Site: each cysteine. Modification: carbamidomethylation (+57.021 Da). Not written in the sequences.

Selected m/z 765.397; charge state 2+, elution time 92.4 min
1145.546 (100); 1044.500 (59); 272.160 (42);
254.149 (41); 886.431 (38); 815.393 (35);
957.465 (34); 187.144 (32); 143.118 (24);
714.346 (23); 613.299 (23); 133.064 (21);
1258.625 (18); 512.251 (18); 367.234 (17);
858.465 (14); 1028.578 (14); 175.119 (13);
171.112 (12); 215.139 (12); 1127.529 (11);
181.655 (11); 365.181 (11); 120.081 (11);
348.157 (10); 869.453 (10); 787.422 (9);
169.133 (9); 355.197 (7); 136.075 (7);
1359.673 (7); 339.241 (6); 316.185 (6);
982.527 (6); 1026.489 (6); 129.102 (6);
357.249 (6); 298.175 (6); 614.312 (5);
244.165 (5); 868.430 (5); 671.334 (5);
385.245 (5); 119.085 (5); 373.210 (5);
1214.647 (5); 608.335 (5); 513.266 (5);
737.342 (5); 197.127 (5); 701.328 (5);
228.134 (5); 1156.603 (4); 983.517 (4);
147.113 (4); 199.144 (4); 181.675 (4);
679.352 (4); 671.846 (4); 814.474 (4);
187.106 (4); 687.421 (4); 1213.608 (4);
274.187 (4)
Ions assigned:
147.113 y1
365.181 y2
512.251 y3
613.299 y4
714.346 y5
815.393 y6
886.431 y7
957.465 y8
1044.500 y9
1145.546 y10
1258.625 y11
1359.673 y12
171.112 b2
272.160 b3
385.245 b4
129.102 y1-H2O
348.157 y2-NH3
1026.489 y9-H2O
1127.529 y10-H2O
671.334 y12-H2O^2
254.149 b3-H2O
367.234 b4-H2O
143.118 a2
244.165 a3
357.249 a4
187.144 internal IT-CO
197.127 internal IT-H2O
215.139 internal IT
298.175 internal TIT-H2O
316.185 internal TIT
373.210 internal ITSA
120.081 imm F
Putative peptide: GITITSAATTTFW[Dioxidation]K, 0.90
Modifications: dioxidation on W13
Elemental formula: C69H108N16O23
Cleavages seen: 12 of 13
Taxon: Mycobacterium tuberculosis

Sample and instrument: The material is from Mycobacterium tuberculosis H37Rv. Protease: trypsin. Spectra from Orbitrap Eclipse.